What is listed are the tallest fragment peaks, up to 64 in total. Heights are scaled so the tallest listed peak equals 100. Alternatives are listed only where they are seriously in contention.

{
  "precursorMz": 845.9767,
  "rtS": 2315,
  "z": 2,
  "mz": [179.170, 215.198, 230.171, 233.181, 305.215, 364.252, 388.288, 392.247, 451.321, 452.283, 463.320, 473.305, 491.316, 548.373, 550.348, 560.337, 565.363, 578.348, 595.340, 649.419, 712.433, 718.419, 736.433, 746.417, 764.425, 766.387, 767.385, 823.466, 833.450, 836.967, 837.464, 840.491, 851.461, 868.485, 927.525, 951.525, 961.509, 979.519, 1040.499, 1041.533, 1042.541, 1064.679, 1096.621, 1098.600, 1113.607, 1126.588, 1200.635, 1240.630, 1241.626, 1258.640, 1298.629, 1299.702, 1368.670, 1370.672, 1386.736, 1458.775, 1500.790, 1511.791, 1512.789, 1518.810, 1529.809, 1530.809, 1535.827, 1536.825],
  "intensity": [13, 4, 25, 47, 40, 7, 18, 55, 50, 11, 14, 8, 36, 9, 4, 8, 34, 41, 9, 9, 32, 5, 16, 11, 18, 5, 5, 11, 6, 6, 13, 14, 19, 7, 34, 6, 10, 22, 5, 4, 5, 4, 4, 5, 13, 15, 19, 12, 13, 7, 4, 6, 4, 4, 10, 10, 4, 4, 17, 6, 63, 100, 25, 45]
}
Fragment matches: y_1 451.321; y_2 565.363; y_3 712.433; y_4 840.491; y_5 927.525; y_6 1113.607; y_7 1200.635; y_8 1299.702; b_1 392.247; b_2 491.316; b_3 578.348; b_4 764.425; b_5 851.461; b_6 979.519; b_7 1126.588; b_8 1240.630; y_4-NH3 823.466; b_2-H2O 473.305; b_3-H2O 560.337; b_4-H2O 746.417; b_5-H2O 833.450; b_6-H2O 961.509; a_1 364.252; a_2 463.320; a_3 550.348; a_4 736.433; a_6 951.525; p-H2O^2 836.967; p-NH3^2 837.464; cleaved tag 305.215; b_8 M+1 1241.626
Peptide: (tmtpro)-SVSWSQFNK(tmtpro) (high, 99%)
Modifications: a TMTpro tag on the N-terminus and a TMTpro tag on K9; Molecular formula: C65[13C]14H121N15[15N]4O21; Matched intensity: 54%; From protein: Signal transducer and activator of transcription 6 (STAT6, P42226); Organism: Homo sapiens; Measured neutral mass: 1689.939 Da; Order not fixed by the main ion series: none

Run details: The biological source of the sample is Homo sapiens. The sample: material: cells; health: childhood B cell precursor acute lymphoblastic leukemia; extract: soluble protein after heat treatment; fraction: 56. Digestion protease: trypsin. Data were collected with HCD fragmentation on Q Exactive HF.